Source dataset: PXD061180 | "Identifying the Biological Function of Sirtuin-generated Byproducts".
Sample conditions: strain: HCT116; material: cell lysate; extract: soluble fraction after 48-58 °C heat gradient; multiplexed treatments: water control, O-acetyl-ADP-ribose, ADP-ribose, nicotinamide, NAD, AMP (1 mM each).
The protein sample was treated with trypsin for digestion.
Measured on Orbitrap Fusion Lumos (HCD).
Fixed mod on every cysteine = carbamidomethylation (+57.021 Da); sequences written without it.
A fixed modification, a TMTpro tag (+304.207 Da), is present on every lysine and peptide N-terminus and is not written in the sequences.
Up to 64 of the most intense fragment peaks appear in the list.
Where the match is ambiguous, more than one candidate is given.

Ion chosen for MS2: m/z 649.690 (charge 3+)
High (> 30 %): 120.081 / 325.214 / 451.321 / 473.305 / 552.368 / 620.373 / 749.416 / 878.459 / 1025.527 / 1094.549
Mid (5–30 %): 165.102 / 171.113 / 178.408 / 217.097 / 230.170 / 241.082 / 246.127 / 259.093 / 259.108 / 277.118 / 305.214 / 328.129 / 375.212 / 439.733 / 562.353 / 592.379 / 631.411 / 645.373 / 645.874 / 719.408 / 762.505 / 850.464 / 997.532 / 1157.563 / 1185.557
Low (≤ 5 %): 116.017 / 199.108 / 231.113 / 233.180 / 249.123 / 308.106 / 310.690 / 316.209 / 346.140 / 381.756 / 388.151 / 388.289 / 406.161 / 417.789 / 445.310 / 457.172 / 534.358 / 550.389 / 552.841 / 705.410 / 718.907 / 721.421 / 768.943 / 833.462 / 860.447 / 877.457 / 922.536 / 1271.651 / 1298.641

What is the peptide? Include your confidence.
PAFEEFCLPTK - firm, 99%

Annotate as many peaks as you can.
[(878.459, "b(5)+"), (120.081, "F immonium"), (749.416, "b(4)+"), (620.373, "b(3)+"), (473.305, "b(2)+"), (451.321, "y(1)+"), (552.368, "y(2)+"), (325.214, "y(3)++"), (1025.527, "b(6)+"), (1185.557, "b(7)+"), (762.505, "y(4)+"), (259.093, "internal-EE"), (1157.563, "a(7)+"), (259.108, "internal-FE-H2O"), (997.532, "a(6)+"), (305.214, "cleaved tag"), (850.464, "a(5)+"), (277.118, "internal-FE"), (592.379, "a(3)+"), (631.411, "y(3)-H2O+"), (171.113, "internal-PT-CO"), (241.082, "internal-EE-H2O"), (721.421, "a(4)+"), (308.106, "internal-FC"), (534.358, "y(2)-H2O+"), (860.447, "b(5)-H2O+"), (922.536, "y(5)+"), (406.161, "internal-FEE"), (199.108, "internal-PT"), (445.310, "a(2)+"), (381.756, "y(4)++"), (1298.641, "b(8)+"), (388.151, "internal-FEE-H2O"), (249.123, "internal-FE-CO"), (316.209, "y(3)-H2O++")]

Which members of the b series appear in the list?
b2, b3, b4, b5, b6, b7 and b8.

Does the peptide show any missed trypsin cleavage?
None.

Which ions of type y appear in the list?
y1, y2, y3, y4 and y5.

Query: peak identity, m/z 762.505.
That peak, m/z 762.505, is y(4)+: the last 4 residues (LPTK), charge 1+.